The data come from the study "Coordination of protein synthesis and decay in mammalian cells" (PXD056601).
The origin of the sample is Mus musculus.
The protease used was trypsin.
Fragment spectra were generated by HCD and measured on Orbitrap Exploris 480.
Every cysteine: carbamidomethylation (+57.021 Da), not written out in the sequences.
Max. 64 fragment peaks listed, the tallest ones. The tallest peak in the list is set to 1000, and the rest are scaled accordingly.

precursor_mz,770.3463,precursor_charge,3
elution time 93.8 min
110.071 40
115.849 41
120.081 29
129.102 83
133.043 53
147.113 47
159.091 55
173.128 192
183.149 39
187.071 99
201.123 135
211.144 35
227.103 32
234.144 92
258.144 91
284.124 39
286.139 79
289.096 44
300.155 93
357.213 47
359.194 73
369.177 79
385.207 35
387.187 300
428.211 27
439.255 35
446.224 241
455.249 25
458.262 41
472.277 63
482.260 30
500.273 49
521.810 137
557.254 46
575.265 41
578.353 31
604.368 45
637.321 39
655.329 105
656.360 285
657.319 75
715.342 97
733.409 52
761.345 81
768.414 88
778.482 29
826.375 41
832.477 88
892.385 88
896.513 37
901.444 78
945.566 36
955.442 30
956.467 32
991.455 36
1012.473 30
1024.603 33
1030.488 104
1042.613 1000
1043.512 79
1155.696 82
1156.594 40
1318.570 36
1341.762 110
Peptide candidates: {"LEREEIMECQVMWEPDSK": 0.99}
Theoretical neutral mass: 2308.0174 Da; Matched intensity: 22%; Protein match: Acetoacetyl-CoA synthetase (Aacs, Q9D2R0); Position in protein: 7-24; Measured neutral mass: 2308.017 Da; Order not shown by the fragments: L1-E5, I6-M7, C9-Q10, P15-D16
Identified fragments:
446.224  y4
1030.488  b8
234.144  y2
892.385  y7
129.102  y1-H2O
761.345  y6
901.444  b7
657.319  b5
159.091  W immonium
133.043  C(cam) immonium
147.113  y1
557.254  y5-H2O
575.265  y5
1318.570  b10
991.455  y8
1012.473  b8-H2O
428.211  y4-H2O
Apparently also in the isolation window: LGDVISIQPCPDVK/2 at m/z 770.91, with b3 286.139, b4 385.207, y4 458.262, y6 715.342, y9 1043.512, y10 1156.594